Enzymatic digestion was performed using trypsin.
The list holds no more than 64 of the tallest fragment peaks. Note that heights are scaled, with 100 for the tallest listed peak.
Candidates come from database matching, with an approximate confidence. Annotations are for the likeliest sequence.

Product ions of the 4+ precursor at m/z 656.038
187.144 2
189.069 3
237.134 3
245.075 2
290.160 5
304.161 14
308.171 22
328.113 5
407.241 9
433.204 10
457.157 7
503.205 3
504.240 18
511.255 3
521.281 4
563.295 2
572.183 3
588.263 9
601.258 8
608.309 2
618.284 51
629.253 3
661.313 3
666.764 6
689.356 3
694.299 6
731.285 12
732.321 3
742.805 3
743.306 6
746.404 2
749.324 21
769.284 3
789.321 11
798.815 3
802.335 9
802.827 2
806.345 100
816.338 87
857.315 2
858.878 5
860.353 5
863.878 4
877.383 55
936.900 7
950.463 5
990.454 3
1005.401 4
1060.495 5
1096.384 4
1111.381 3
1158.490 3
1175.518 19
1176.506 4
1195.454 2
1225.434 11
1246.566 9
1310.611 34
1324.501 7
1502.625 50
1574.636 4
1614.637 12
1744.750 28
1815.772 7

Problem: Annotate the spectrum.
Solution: y2 (304.161); y3 (433.204); y4 (504.240); y5 (618.284); y6 (749.324); y7 (806.345); y8 (877.383); b3 (308.171); b4 (407.241); b5 (521.281); b6 (608.309); b11 (1060.495); b12 (1175.518); b12++ (588.263); b14++ (694.299); b15 (1502.625); b16++ (816.338); b17 (1744.750); b18 (1815.772); b19++ (936.900); y5-NH3 (601.258); y7-NH3 (789.321); y8-NH3 (860.353); b3-H2O (290.160); b12-NH3 (1158.490); b15-H2O++ (742.805); b15-NH3++ (743.306); b16-NH3 (1614.637); b17-H2O++ (863.878); int GM (189.069); int VH (237.134); int DE (245.075); int DPD (328.113); int PDDE (457.157)

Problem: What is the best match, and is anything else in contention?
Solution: AVHVNSNGSGHDPDDELAGMNAEER
Chance of being right: 99%
Other possibilities: nothing close

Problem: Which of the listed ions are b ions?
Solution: b3, b4, b5, b6, b11, b12, b14, b15, b16, b17, b18 and b19.

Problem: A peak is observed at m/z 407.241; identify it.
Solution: m/z: 407.241 | Ion: b4 | Description: the first 4 residues (AVHV), charge 1+

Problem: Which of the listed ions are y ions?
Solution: y2, y3, y4, y5, y6, y7 and y8.